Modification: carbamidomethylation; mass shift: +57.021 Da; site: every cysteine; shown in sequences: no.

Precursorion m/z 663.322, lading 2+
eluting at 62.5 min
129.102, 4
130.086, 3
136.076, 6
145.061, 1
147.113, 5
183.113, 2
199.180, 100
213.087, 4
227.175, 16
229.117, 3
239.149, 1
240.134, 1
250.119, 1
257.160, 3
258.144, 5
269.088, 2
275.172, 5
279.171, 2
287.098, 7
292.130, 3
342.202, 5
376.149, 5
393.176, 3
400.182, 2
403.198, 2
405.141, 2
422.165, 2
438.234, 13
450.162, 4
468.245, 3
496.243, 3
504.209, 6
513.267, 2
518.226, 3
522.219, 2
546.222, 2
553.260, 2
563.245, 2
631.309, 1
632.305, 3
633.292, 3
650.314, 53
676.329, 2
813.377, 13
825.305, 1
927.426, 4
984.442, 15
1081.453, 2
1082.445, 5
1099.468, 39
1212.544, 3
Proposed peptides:
  LIDGNYPDYQK (confidence 99%)
Formula: C60H88N14O20; Bonds covered: 10 of 10; Organism: Helicobacter pylori; Residues whose order the peaks leave open: none
Explained peaks:
147.113  y(1)
275.172  y(2)
438.234  y(3)
553.260  y(4)
650.314  y(5)
813.377  y(6)
927.426  y(7)
984.442  y(8)
1099.468  y(9)
1212.544  y(10)
227.175  b(2)
342.202  b(3)
513.267  b(5)
676.329  b(6)
129.102  y(1)-H2O
130.086  y(1)-NH3
257.160  y(2)-H2O
258.144  y(2)-NH3
632.305  y(5)-H2O
633.292  y(5)-NH3
1081.453  y(9)-H2O
1082.445  y(9)-NH3
496.243  b(5)-NH3
199.180  a(2)
213.087  internal-PD
229.117  internal-ID
287.098  internal-DGN
292.130  internal-YQ
376.149  internal-YPD
400.182  internal-IDGN
450.162  internal-DGNY
504.209  internal-PDYQ
136.076  Y immonium

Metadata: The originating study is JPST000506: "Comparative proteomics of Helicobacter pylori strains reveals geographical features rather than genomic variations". Experimental condition: organism: Helicobacter pylori. Protein digestion was performed with trypsin.